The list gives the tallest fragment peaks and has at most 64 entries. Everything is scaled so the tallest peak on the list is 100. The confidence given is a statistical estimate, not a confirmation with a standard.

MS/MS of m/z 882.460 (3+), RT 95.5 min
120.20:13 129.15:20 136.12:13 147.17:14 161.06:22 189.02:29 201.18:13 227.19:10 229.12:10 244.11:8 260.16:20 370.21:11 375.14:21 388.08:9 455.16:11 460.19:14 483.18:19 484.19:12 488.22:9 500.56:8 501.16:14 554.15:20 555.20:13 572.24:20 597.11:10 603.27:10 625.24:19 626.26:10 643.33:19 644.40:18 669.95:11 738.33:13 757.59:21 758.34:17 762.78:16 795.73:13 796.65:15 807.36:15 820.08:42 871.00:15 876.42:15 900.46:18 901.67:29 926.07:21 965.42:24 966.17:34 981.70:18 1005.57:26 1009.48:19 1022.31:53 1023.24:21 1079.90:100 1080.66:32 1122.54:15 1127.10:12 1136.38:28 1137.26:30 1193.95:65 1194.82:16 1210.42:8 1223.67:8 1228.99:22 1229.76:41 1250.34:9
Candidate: GMADIDIQDDKWRDLNVISSLLK
Est. probability: 0.99
Mods: none
Calculated monoisotopic mass: 2644.3531 Da
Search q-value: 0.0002
Protein: Rho GTPase-activating protein 21 (Arhgap21, Q6DFV3)
Protein positions: 1196-1218
Organism: Mus musculus
Measured neutral mass: 2644.358 Da
Annotated peaks:
120.20 13 ?
129.15 20 y1-H2O
136.12 13 ?
147.17 14 y1
161.06 22 a2
189.02 29 b2
201.18 13 ?
227.19 10 ?
229.12 10 ?
244.11 8 ?
260.16 20 y2 or b3
370.21 11 ?
375.14 21 b4
388.08 9 ?
455.16 11 ?
460.19 14 y4 or a5
483.18 19 ?
484.19 12 ?
488.22 9 b5
500.56 8 ?
501.16 14 ?
554.15 20 b14^3+
555.20 13 ?
572.24 20 ?
597.11 10 ?
603.27 10 b6
625.24 19 ?
626.26 10 ?
643.33 19 ?
644.40 18 ?
669.95 11 ?
738.33 13 ?
757.59 21 ?
758.34 17 ?
762.78 16 ?
795.73 13 ?
796.65 15 ?
807.36 15 ?
820.08 42 y21^3+
871.00 15 ?
876.42 15 ?
900.46 18 ?
901.67 29 y15^2+
926.07 21 ?
965.42 24 y16^2+
966.17 34 ?
981.70 18 ?
1005.57 26 ?
1009.48 19 ?
1022.31 53 y17^2+
1023.24 21 ?
1079.90 100 y18^2+
1080.66 32 ?
1122.54 15 ?
1127.10 12 ?
1136.38 28 y19^2+
1137.26 30 b20^2+
1193.95 65 y20^2+ or b21^2+
1194.82 16 ?
1210.42 8 ?
1223.67 8 ?
1228.99 22 ?
1229.76 41 ?
1250.34 9 b22^2+

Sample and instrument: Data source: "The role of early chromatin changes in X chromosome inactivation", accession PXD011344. This one is from Mus musculus. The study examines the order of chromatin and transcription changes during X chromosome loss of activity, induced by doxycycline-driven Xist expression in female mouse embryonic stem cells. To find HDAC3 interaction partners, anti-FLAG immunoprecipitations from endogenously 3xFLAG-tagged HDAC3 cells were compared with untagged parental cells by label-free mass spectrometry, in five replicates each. Experimental condition: strain: TX1072 female embryonic stem cell line or derived clone; material: embryonic stem cell nuclear extract; extract: anti-FLAG immunoprecipitation, on-bead digest. The digesting enzyme was trypsin. Acquired on Orbitrap Fusion with HCD. Expect fragment mass errors of up to 0.5 m/z.